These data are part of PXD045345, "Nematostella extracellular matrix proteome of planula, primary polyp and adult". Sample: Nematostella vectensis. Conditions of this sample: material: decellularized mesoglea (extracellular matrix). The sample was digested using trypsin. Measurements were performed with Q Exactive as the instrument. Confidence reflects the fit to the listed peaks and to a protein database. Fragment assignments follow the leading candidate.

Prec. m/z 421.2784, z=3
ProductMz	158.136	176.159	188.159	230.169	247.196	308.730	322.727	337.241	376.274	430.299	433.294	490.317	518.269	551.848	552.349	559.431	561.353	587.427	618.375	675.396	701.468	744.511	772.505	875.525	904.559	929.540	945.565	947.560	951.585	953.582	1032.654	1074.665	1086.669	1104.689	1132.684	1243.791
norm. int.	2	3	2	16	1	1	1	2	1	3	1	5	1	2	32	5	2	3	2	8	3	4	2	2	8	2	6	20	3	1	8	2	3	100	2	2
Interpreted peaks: [(376.274, "y1 +K(+229.16)"), (433.294, "y2 +G"), (490.317, "y3 +G"), (561.353, "y4 +A"), (618.375, "y5 +G"), (675.396, "y6 +G"), (587.427, "b1 +(+229.16)-K(+229.16)"), (322.727, "b2++ +G"), (701.468, "b3 +G"), (772.505, "b4 +A"), (559.431, "a1"), (744.511, "a4"), (230.169, "whole tag")]
Matches:
1) (+229.16)-K(+229.16)GGAGGK(+229.16)	0.90
Modified residues: a TMT 6/10/11-plex tag on the N-terminus, a TMT 6/10/11-plex tag on K1 and a TMT 6/10/11-plex tag on K7
Formula: C47[13C]12H103N12[15N]3O14
Calculated monoisotopic mass: 1260.8123 Da
Error: +0.9 ppm
Intensity explained: 21%
Bonds covered: 6 of 6
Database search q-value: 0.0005
Source protein: Programmed cell death protein 4 (NEMVEDRAFT_v1g233387, A7SMV1)
Protein positions: 86-92
Organism: Nematostella vectensis